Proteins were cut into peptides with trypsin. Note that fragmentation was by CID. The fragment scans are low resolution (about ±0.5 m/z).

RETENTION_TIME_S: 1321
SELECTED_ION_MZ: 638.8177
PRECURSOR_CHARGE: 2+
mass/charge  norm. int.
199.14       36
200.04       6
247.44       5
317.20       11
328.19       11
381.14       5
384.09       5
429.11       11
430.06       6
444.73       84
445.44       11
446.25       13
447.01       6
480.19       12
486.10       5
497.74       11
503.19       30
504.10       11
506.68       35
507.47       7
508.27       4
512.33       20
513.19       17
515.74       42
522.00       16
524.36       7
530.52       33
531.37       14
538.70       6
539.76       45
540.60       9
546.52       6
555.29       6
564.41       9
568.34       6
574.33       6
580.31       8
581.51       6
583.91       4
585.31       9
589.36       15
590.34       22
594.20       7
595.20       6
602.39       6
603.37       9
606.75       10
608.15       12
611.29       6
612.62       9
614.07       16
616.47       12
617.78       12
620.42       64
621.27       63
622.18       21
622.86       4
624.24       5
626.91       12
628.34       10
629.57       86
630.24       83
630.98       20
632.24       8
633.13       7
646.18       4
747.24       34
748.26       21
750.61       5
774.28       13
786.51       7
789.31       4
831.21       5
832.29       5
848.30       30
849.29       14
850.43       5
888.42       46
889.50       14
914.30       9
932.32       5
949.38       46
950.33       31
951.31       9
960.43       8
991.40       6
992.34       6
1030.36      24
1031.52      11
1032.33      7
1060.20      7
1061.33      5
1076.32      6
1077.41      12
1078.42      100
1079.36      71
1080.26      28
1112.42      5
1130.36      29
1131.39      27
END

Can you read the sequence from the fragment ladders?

With m/z 638.8177 and charge 2+, the precursor has a neutral mass of 1275.621 Da.

y series read C-terminus first; origin at water plus a proton (19.018):
y 317.20: +298.18 = residues left unassigned
y 446.25: +129.05 = E
y 503.19: +56.94 = G
y 632.24: +129.05 = E
y 747.24: +115.00 = D
y 848.30: +101.06 = T
y 949.38: +101.08 = T
y 1078.42: +129.04 = E
Delta (MH+ - last y): 198.21 = a gap (could be P + T, or V + V, in either order)

Stepping through the b ions from the N-terminus, beginning from a proton (1.007):
b2 199.14: +198.13 = a gap (could be P + T, or V + V, in either order)
b3 328.19: +129.05 = E
b4 429.11: +100.92 = T
b 774.28: +345.17 = residues left unassigned
b 960.43: +186.15 = a gap (could be W, or A + D, or E + G, or S + V, in either order)
b 1130.36: +169.93 = a gap (could be A + V, or G + L/I, in either order)
Going from the last b ion to the whole peptide (MH+ minus water): 128.26 = K/Q

Reading, N- to C-terminus: {198.13}ETTDEGE{169.93}(K/Q) (unresolved stretches are given as masses).

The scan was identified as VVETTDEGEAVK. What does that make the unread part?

VV accounts for the 198.13 gap (calc. 198.137).
AV accounts for the 169.93 gap (calc. 170.106).
Total: 1275.619 Da calculated, 1275.621 Da from the precursor.

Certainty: 99%
Peak identities: 199.14 [b2] | 317.20 [y3] | 328.19 [b3] | 429.11 [b4] | 446.25 [y4] | 486.10 [y5-NH3] | 503.19 [y5] | 504.10 [y5 iso1] | 539.76 [y10²⁺] | 589.36 [y11²⁺] | 629.57 [prec-H2O²⁺] | 632.24 [y6] | 747.24 [y7] | 748.26 [y7 iso1] | 774.28 [b7] | 848.30 [y8] | 849.29 [y8 iso1] | 949.38 [y9] | 950.33 [y9 iso1] | 960.43 [b9] | 1078.42 [y10] | 1079.36 [y10 iso1] | 1112.42 [b11-H2O] | 1130.36 [b11]